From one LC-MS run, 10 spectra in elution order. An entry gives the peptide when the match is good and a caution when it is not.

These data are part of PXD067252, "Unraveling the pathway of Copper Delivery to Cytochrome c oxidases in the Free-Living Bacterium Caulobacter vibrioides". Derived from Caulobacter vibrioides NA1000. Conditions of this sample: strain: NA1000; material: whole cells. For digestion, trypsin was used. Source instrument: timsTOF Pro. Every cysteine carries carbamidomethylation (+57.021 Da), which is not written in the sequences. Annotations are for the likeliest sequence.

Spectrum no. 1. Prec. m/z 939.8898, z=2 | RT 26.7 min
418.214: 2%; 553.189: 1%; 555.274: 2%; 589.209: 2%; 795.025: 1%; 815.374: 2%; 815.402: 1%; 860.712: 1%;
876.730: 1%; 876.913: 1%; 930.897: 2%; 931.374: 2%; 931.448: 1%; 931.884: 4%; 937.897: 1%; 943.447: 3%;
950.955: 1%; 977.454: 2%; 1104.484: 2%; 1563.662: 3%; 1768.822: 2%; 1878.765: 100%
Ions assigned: 418.214: y3, 555.274: y4, 815.402: y6, 1104.484: y8, 1563.662: y13, 589.209: b6, 930.897: parent-H2O^2, 931.374: parent-NH3^2, 1878.765: parent
First choice: EADGTDSVECPYHGWR 0.90
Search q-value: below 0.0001
Protein: Ring hydroxylating diooxygenase (CCNA_00774, A0A0H3C7S2)
Species: Caulobacter vibrioides

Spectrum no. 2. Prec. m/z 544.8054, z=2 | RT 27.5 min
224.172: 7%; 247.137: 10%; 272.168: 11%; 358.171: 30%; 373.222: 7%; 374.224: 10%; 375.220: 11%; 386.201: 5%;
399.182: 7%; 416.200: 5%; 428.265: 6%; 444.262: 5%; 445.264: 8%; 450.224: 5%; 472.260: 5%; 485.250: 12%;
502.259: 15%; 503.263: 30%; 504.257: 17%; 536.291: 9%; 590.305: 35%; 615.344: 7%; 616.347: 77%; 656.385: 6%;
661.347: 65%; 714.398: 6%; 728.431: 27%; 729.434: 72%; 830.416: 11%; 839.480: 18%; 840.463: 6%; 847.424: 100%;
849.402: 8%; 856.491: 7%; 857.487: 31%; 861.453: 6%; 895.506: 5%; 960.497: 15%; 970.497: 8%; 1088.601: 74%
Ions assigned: 590.305: y5, 661.347: y6, 847.424: y7, 960.497: y8, 428.265: b3, 224.172: b2-H2O, 536.291: parent-NH3^2, 1088.601: parent
First choice: KIWAGVQMR 0.99
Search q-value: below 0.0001
Protein: NADH-quinone oxidoreductase subunit H (nuoH, Q9A6Y1)
Species: Caulobacter vibrioides
Further peaks fit a co-eluting peptide: TGAQLLETPR, charge 2, m/z 543.30; its peaks: 358.171: b4, 373.222: y3, 502.259: y4, 615.344: y5, 728.431: y6, 856.491: y7

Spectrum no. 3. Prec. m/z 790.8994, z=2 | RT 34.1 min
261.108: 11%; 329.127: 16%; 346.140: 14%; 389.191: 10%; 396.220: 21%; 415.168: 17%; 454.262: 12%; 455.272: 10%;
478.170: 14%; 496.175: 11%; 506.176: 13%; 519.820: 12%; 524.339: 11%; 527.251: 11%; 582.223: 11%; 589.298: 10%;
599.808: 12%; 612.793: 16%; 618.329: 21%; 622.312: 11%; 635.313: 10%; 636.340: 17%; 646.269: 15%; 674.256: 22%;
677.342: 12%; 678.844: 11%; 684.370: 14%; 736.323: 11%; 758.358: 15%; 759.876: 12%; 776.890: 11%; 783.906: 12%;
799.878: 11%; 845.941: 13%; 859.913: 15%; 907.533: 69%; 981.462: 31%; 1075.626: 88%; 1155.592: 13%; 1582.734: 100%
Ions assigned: 907.533: y9, 1075.626: y11, 618.329: y12^2, 346.140: b3, 506.176: b4, 674.256: b6, 646.269: a6, 329.127: int(CPA)
First choice: MDVCPAPPPTAGVIR 0.60; or another sequence or form 0.40

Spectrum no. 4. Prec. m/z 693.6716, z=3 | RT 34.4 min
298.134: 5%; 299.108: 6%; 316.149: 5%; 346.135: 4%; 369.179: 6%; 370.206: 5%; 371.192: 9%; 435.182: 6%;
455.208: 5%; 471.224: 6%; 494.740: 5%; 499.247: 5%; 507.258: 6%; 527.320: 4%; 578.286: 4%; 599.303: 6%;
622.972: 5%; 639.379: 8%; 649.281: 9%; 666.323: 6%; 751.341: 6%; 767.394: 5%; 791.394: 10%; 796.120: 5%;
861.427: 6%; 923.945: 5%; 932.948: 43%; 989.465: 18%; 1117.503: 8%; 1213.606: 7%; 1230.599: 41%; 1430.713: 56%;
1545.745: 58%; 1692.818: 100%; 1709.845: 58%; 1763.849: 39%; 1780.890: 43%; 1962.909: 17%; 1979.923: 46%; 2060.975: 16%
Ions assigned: 494.740: y9^2, 1230.599: y11, 1430.713: y13, 1545.745: y14, 1692.818: y15, 1763.849: y16, 932.948: y17^2, 1979.923: y18, 316.149: b3, 649.281: b6, 923.945: y17-H2O^2, 1962.909: y18-NH3, 369.179: b4-H2O
First choice: VDTAFDTVIENCAASRPGR 0.99
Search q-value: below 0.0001
Protein: Leucyl/phenylalanyl-tRNA--protein transferase (aat, B8GWN5)
Species: Caulobacter vibrioides
Further peaks fit a co-eluting peptide: GEIAGAGLDVYEHEPAINPK, charge 3, m/z 694.02; its peaks: 371.192: b4, 499.247: b6, 639.379: y6, 1709.845: y16, 1780.890: y17

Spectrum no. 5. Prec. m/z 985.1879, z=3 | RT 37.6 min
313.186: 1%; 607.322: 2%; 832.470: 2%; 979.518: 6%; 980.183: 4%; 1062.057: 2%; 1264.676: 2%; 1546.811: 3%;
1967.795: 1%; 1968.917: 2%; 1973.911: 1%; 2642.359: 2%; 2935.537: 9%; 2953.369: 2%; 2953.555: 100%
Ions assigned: 607.322: y5, 832.470: y7, 1264.676: y11, 1546.811: y14, 313.186: b3, 979.518: parent-NH3^3, 2953.555: parent
First choice: QAIAADSALRPAEIPANFVADPKPAYTR 0.60; or another sequence or form 0.40

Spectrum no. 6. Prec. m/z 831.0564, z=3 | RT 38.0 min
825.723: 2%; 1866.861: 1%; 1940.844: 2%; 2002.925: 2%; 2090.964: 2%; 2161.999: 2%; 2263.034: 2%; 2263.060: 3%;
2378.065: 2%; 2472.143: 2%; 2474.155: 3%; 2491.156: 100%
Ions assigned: 1866.861: y16, 2090.964: y18, 2161.999: y19, 2263.034: y20, 2378.065: y21, 1940.844: b17, 2491.156: parent
First choice: IDTASHEDRPEWMGTVDFSGLK 0.90
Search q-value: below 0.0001
Protein: UPF0114 protein CCNA_01088 (CCNA_01088, A0A0H3C751)
Species: Caulobacter vibrioides

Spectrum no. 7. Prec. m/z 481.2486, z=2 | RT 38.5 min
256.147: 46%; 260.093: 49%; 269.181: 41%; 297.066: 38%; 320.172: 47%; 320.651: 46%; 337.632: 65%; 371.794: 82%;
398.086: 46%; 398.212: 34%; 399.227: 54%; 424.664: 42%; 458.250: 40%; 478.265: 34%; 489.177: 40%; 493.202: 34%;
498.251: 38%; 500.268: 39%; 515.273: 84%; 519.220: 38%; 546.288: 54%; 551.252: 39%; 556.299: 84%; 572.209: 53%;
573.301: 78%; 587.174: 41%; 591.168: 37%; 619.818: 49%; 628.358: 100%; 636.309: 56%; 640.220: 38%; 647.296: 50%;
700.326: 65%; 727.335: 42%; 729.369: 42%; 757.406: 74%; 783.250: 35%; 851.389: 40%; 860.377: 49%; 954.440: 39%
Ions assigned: 458.250: y3, 515.273: y4, 628.358: y5, 757.406: y6, 498.251: y4-NH3
First choice: GFELGPWR 0.99
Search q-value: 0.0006
Protein: Anti-sigma factor, ChrR-family (chrR, A0A0H3C6C8)
Species: Caulobacter vibrioides

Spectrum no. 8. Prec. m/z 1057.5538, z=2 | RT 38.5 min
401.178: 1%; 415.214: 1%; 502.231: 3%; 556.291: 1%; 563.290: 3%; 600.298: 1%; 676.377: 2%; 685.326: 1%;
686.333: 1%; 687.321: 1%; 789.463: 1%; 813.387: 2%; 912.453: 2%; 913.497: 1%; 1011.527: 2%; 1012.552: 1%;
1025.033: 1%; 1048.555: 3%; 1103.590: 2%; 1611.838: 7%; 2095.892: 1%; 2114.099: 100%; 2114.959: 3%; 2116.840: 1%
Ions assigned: 563.290: y5, 676.377: y6, 789.463: y7, 1103.590: y11, 556.291: b5, 685.326: b6, 813.387: b8, 912.453: b9, 1011.527: b10, 1048.555: parent-H2O^2, 2114.099: parent
First choice: AFSHLEGAVVGEGALIGPYAR 0.90
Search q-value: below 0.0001
Protein: Bifunctional protein GlmU (glmU, B8GYT1)
Species: Caulobacter vibrioides

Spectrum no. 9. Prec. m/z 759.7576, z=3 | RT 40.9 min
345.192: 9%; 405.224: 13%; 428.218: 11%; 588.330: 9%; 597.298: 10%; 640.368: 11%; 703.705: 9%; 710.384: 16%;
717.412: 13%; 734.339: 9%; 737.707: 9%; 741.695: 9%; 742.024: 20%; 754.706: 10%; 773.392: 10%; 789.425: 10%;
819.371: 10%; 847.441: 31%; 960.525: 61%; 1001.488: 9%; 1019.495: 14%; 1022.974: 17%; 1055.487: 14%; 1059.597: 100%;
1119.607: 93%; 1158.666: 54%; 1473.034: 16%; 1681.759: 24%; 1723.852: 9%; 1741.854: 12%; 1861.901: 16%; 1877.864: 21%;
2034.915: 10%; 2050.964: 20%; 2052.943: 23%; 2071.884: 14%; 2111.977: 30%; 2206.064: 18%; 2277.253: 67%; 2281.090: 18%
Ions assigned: 717.412: y7, 1119.607: y11, 597.298: b5, 710.384: b6, 847.441: b7, 960.525: b8, 1059.597: b9, 1158.666: b10, 2277.253: parent
First choice: VERPDLHIVVPAAYTVAEAVK 0.90
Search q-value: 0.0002
Protein: Lipid-A-disaccharide synthase (lpxB, A0A0H3C7X4)
Species: Caulobacter vibrioides

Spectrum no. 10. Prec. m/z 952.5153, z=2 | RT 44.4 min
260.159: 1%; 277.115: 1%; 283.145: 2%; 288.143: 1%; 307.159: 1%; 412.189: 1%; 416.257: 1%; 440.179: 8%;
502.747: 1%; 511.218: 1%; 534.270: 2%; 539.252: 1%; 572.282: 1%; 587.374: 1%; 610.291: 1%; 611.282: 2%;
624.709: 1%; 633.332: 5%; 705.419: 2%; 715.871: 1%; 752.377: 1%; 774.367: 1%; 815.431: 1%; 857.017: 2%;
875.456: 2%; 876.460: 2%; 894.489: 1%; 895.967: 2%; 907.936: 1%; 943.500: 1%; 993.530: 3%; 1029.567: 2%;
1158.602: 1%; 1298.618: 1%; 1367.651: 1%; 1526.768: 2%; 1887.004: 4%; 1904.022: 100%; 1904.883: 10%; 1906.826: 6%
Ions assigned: 416.257: y3, 1029.567: y10, 1158.602: y11, 895.967: y17^2, 633.332: b6, 875.456: b8, 943.500: parent-H2O^2, 1904.022: parent, 876.460: b8 iso1
First choice: IPAHDVLESVEGALGQIR 0.90
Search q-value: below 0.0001
Protein: Very short patch repair (Vsr) endonuclease (CCNA_02876, A0A0H3CDB8)
Species: Caulobacter vibrioides